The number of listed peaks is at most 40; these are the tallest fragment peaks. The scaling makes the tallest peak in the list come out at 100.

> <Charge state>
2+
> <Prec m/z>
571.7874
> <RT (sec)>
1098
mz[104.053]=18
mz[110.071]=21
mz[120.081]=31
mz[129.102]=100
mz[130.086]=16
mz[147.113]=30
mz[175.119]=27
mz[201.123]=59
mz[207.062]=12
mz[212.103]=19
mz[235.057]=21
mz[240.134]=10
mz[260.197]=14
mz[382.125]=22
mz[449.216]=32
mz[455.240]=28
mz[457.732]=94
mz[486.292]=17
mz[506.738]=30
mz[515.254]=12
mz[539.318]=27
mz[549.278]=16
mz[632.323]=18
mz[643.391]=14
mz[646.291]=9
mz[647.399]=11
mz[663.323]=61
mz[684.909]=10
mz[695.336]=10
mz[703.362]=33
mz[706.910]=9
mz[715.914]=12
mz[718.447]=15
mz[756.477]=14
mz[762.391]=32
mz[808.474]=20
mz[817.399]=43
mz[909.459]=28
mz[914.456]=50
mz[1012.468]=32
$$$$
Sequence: DIPNAGDEALK
Certainty: very high, 99%
Formula: C48H79N13O19 | Monoisotopic mass: 1141.5615 Da | Mass error: -1.1 ppm | Source protein: DNA-directed RNA polymerase subunit beta (rpoB, B2UQY2) | Location: 801-811 | Species: Akkermansia muciniphila | Neutral mass: 1141.560 Da
Assigned peaks: 147.113 (y1), 260.197 (y2), 632.323 (y6), 703.362 (y7), 817.399 (y8), 914.456 (y9), 457.732 (y9 2+), 129.102 (y1-H2O), 130.086 (y1-NH3), 449.216 (y9-NH3 2+), 201.123 (a2)
Apparently also in the isolation window: MCFVNKMDR/2 at m/z 572.26, with 175.119 (y1), 235.057 (b2), 382.125 (b3), 549.278 (y4), 663.323 (y5), 762.391 (y6), 909.459 (y7), 1012.468 (y8)

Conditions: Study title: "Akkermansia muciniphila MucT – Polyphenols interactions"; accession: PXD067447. Material from Akkermansia muciniphila ATCC BAA-835 was analysed. Sample conditions: strain: MucT (ATCC BAA-835); material: cells; medium: basal medium; treatment: vehicle control; time: 21 h. Digestion of the proteins employed trypsin. Fragment spectra were generated by HCD and measured on Orbitrap Exploris 480.